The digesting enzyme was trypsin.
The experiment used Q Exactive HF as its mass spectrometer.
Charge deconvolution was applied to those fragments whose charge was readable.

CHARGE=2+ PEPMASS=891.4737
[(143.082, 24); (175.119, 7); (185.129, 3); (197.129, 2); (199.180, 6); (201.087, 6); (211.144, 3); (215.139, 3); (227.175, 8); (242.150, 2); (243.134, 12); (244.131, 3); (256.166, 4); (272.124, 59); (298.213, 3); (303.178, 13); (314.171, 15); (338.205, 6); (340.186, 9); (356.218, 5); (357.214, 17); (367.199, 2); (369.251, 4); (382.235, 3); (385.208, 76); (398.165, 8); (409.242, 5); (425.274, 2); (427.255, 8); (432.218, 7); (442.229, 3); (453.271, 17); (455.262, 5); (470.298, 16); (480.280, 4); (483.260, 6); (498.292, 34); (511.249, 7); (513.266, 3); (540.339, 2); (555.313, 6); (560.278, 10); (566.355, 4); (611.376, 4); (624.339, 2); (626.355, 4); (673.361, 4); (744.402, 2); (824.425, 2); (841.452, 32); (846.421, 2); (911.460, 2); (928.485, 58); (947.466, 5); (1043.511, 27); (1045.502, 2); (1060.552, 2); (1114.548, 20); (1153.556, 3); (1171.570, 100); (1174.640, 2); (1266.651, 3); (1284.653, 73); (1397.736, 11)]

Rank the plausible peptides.
AAELILGADSPALQEQR
ID confidence: 99%

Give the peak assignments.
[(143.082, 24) b2; (175.119, 7) y1; (185.129, 3) internal-AL; (197.129, 2) ?; (199.180, 6) internal-LI-CO; (201.087, 6) internal-AE; (211.144, 3) ?; (215.139, 3) internal-EL-CO; (227.175, 8) internal-LI; (242.150, 2) internal-LQ; (243.134, 12) internal-EL; (244.131, 3) a3; (256.166, 4) ?; (272.124, 59) b3; (298.213, 3) ?; (303.178, 13) y2; (314.171, 15) internal-AEL; (338.205, 6) internal-ELI-H2O; (340.186, 9) ?; (356.218, 5) internal-ELI; (357.214, 17) a4; (367.199, 2) b4-H2O; (369.251, 4) ?; (382.235, 3) ?; (385.208, 76) b4; (398.165, 8) ?; (409.242, 5) ?; (425.274, 2) ?; (427.255, 8) internal-AELI; (432.218, 7) y3; (442.229, 3) internal-ALQE; (453.271, 17) ?; (455.262, 5) ?; (470.298, 16) a5; (480.280, 4) b5-H2O; (483.260, 6) ?; (498.292, 34) b5; (511.249, 7) ?; (513.266, 3) ?; (540.339, 2) ?; (555.313, 6) ?; (560.278, 10) y4; (566.355, 4) ?; (611.376, 4) b6; (624.339, 2) ?; (626.355, 4) ?; (673.361, 4) y5; (744.402, 2) y6; (824.425, 2) y7-NH3; (841.452, 32) y7; (846.421, 2) ?; (911.460, 2) y8-NH3; (928.485, 58) y8; (947.466, 5) ?; (1043.511, 27) y9; (1045.502, 2) ?; (1060.552, 2) ?; (1114.548, 20) y10; (1153.556, 3) y11-H2O; (1171.570, 100) y11; (1174.640, 2) ?; (1266.651, 3) y12-H2O; (1284.653, 73) y12; (1397.736, 11) y13]

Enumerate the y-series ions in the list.
y1, y2, y3, y4, y5, y6, y7, y8, y9, y10, y11, y12 and y13.

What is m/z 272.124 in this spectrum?
That's b3 at m/z 272.124, in other words the first 3 residues (AAE), charge 1+.

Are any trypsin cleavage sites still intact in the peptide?
No missed cleavages.

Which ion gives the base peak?
The signal at m/z 1171.570 is annotated y11: the last 11 residues (GADSPALQEQR), charge 1+.